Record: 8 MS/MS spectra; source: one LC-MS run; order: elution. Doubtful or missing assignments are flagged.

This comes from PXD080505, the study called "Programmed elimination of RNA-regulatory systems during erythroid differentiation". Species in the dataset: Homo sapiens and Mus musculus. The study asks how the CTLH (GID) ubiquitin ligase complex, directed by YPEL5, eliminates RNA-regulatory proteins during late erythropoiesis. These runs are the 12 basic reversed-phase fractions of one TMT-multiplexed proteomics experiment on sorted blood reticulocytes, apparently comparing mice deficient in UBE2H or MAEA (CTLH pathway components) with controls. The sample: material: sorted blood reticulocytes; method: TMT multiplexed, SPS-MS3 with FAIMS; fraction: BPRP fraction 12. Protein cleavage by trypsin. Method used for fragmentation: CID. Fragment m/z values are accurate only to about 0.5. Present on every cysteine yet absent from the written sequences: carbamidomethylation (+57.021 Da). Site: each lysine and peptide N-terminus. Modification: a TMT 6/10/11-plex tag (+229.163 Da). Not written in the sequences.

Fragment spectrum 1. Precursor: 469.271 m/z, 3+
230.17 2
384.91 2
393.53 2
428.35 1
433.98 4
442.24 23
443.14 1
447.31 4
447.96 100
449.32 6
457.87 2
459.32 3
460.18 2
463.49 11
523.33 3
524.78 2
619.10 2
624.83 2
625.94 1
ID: unknown

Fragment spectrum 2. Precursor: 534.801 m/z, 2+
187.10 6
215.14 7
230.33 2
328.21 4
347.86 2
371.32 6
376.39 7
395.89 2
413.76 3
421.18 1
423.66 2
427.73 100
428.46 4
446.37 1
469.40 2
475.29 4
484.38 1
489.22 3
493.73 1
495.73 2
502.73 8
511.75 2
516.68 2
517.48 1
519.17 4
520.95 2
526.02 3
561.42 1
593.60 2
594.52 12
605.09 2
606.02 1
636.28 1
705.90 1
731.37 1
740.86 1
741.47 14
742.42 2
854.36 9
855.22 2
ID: none found

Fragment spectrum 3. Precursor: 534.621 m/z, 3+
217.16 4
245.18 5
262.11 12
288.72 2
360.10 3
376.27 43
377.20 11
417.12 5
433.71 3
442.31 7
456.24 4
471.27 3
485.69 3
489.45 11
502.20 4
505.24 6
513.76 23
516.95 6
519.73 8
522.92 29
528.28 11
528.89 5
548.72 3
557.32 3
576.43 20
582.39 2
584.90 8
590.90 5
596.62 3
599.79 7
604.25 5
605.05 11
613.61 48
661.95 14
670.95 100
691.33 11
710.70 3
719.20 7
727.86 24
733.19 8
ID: no reliable match

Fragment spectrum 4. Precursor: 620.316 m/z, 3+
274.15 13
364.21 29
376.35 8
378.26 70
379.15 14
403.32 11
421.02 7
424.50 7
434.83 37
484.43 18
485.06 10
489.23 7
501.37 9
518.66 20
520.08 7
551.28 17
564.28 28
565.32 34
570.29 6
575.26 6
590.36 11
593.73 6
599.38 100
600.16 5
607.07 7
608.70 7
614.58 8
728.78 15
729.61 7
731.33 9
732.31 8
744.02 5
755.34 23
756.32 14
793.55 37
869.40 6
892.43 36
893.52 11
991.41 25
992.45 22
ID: MQEHIVCLTDEVR (prob. 95%)
Formula: C75[13C]4H132N21[15N]O25S2
Peak identities: b4^2 (378.26); b11^2 (793.55); b5^2 (434.83); y7 (892.43); b7^2 (564.28); y8 (991.41); b4 (755.34); b6^2 (484.43); b10^2 (728.78); b4 isotope (756.32); y2 (274.15); y3 (403.32); y7 isotope (893.52); a3 (590.36); precursor-H2O^3 (614.58); b2 (489.23)

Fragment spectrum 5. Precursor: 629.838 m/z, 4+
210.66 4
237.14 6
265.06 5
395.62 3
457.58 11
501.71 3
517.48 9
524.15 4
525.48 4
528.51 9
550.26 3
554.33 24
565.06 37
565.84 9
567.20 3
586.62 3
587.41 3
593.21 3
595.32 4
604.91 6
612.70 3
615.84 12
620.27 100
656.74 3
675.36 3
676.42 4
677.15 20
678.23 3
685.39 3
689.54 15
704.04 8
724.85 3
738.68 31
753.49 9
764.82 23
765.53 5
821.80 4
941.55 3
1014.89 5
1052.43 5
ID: none found

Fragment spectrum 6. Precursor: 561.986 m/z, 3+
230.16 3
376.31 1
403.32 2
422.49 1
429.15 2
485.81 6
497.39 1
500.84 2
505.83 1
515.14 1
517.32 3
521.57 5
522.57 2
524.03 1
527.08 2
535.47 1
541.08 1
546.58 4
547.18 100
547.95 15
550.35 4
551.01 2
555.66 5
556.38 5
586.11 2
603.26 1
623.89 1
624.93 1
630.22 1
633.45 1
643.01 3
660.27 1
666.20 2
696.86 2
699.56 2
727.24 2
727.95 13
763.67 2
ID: unidentified

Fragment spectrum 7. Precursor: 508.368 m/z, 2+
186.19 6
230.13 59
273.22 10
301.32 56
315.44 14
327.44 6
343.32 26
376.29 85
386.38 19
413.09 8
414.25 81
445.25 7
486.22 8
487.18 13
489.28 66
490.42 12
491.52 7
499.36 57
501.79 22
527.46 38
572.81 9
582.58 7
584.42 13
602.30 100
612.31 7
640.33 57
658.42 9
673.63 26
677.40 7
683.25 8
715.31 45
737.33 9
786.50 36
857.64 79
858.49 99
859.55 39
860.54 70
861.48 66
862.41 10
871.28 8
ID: unknown

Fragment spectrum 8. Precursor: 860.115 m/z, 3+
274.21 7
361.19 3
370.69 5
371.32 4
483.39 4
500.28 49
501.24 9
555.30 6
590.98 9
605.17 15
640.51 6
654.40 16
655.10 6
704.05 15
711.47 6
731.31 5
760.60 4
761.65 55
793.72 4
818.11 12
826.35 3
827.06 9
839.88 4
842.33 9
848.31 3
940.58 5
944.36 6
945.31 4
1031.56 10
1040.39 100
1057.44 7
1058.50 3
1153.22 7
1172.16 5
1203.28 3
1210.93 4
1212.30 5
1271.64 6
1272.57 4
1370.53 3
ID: no reliable match